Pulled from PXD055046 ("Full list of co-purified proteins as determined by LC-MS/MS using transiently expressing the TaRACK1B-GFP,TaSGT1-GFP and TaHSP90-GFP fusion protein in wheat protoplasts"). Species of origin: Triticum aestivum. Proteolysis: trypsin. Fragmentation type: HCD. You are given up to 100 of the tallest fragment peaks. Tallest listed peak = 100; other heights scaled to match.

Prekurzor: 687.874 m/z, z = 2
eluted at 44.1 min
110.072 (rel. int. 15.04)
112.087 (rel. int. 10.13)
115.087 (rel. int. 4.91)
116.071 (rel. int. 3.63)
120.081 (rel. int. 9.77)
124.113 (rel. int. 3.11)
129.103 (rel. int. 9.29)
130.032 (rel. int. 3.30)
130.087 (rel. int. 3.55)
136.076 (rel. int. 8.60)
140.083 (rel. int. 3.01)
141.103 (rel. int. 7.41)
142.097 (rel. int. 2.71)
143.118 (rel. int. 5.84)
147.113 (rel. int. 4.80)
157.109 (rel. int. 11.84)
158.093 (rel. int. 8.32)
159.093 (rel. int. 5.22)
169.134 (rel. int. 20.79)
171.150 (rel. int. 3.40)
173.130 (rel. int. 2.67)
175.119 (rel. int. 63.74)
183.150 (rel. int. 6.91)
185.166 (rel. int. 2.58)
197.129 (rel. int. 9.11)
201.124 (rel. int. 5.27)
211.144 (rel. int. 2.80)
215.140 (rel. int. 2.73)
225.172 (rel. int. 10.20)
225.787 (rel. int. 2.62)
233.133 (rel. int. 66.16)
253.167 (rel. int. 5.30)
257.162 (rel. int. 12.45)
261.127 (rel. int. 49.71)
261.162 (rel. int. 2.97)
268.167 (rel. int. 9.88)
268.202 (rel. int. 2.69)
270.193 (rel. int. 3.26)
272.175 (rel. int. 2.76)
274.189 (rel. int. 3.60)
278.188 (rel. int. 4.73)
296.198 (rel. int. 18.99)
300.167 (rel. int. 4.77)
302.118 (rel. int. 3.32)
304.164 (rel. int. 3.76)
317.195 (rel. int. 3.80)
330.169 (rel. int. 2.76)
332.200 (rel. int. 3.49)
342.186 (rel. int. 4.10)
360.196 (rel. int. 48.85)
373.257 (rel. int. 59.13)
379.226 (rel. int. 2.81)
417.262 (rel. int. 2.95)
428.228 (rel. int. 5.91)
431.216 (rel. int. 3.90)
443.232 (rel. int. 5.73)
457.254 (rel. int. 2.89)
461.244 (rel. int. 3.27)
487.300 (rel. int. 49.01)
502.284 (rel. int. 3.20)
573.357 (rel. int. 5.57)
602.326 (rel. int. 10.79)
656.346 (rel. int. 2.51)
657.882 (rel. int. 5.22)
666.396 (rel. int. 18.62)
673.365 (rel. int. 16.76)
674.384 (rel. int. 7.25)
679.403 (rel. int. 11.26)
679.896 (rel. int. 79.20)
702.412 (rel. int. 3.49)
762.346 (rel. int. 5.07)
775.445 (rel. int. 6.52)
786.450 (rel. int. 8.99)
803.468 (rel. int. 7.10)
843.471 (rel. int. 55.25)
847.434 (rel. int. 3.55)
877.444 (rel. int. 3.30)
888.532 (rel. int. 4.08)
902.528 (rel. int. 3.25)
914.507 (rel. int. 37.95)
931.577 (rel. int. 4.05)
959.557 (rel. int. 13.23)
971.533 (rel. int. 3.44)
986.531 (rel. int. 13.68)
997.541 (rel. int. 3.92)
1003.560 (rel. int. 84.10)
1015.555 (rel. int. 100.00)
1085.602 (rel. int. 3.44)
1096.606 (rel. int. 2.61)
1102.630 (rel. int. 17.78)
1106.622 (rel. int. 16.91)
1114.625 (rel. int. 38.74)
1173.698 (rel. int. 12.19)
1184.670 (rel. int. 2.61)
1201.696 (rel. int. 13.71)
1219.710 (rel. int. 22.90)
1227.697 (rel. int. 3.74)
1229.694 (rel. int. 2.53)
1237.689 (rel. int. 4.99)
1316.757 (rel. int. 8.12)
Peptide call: M(ox)LVTAGLADGLAAR (99%)
Formula: C58H103N17O19S
Calculated mass: 1373.7337 Da
Protein's organism: Triticum aestivum
Neutral mass: 1373.733 Da
Peak identities: 175.119: y1; 317.195: y3; 487.300: y5; 602.326: y6; 673.365: y7; 786.450: y8; 843.471: y9; 914.507: y10; 1015.555: y11; 1114.625: y12; 261.127: b2; 360.196: b3; 461.244: b4; 157.109: y1-H2O; 158.093: y1-NH3; 300.167: y3-NH3; 997.541: y11-H2O; 1096.606: y12-H2O; 197.129: b2-CH4SO; 296.198: b3-CH4SO; 342.186: b3-H2O; 443.232: b4-H2O; 233.133: a2; 332.200: a3; 173.130: int(VT-CO); 201.124: int(VT); 112.087: immonium R-NH3
Probably mixed in: RLFGVTTLDVVR (2+, m/z 688.41): 270.193: b2; 274.189: y2; 373.257: y3; 417.262: b3; 702.412: y6; 775.445: b7; 803.468: y7; 888.532: b8; 902.528: y8; 959.557: y9; 1003.560: b9; 1102.630: b10; 1106.622: y10; 1201.696: b11; 1219.710: y11